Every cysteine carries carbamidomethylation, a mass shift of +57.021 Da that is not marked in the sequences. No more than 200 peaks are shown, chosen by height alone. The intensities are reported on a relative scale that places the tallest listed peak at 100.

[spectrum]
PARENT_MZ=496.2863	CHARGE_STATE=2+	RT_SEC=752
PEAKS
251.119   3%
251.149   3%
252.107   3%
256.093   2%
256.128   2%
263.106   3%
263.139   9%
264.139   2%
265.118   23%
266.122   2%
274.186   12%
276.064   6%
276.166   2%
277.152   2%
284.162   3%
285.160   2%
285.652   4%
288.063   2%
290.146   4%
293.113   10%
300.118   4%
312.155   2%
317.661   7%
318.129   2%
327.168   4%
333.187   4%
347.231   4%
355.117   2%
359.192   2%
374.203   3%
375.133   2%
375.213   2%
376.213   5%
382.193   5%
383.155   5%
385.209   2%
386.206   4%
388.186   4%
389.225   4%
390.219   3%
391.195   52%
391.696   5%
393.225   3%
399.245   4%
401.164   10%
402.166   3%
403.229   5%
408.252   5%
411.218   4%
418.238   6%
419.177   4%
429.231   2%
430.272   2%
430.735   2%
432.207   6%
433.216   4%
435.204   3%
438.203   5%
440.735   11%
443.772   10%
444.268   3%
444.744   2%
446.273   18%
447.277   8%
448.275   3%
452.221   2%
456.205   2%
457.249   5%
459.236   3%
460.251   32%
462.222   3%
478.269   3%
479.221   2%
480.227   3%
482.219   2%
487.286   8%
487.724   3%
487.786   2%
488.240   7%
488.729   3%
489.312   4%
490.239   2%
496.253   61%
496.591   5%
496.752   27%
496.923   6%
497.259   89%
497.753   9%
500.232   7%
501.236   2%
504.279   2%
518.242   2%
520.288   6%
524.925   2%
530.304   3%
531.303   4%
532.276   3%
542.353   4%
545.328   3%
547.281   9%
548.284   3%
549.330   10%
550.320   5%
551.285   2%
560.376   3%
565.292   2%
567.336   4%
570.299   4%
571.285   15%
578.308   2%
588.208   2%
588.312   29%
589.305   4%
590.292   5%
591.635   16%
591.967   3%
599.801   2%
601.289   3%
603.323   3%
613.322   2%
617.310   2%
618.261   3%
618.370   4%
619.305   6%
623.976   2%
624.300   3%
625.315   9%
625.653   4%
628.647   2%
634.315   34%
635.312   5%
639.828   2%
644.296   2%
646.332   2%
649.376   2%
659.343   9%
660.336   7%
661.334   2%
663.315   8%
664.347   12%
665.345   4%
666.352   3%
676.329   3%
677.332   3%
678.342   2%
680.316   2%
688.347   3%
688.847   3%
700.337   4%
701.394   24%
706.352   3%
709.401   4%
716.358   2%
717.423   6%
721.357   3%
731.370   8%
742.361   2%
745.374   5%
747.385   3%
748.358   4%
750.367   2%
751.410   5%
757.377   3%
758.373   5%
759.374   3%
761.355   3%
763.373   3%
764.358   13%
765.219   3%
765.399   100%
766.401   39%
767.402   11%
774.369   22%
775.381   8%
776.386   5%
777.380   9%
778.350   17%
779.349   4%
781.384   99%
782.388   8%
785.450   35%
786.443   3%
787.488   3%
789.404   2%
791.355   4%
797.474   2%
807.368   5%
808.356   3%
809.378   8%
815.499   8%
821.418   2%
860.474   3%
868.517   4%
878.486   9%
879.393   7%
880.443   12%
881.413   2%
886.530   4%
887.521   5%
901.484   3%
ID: LITDTTVTK - 0.99
Formula: C43H78N10O16 | Monoisotopic mass: 990.5597 Da | Precursor error: -1.7 ppm | Matched intensity: 15% | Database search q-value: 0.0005 | Neutral mass: 990.558 Da | Residues whose order the peaks leave open: V7-K9
Matched peaks: 347.231 (y3) | 374.203 (y7-H2O 2+) | 430.272 (y4-H2O) | 430.735 (y8-H2O 2+) | 448.275 (y4) | 487.286 (precursor-H2O 2+) | 487.786 (precursor-H2O 2+ M+1) | 531.303 (y5-H2O) | 549.330 (y5) | 646.332 (y6-H2O) | 664.347 (y6) | 665.345 (y6 M+1) | 666.352 (y6 M+2) | 747.385 (y7-H2O) | 748.358 (y7-NH3) | 765.399 (y7) | 766.401 (y7 M+1) | 767.402 (y7 M+2) | 860.474 (y8-H2O) | 878.486 (y8)
Apparently also in the isolation window: EYLQGEVR, 2+, precursor 497.25. Ions: 274.186 (y2) | 293.113 (b2) | 403.229 (y3) | 460.251 (y4) | 588.312 (y5) | 701.394 (y6)

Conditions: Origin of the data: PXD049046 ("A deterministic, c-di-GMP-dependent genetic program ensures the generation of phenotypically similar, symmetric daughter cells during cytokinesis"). Biological source: Myxococcus xanthus. Experimental condition: material: cells; treatment: biotin 100 µM and cephalexin 35 µg/ml; time: 4 h; medium: 1% CTT liquid medium; extract: streptavidin enrichment of biotinylated proteins, on-bead tryptic digest. The peptides result from digestion with trypsin. The spectra come from Orbitrap Exploris 480, and fragmentation was by HCD.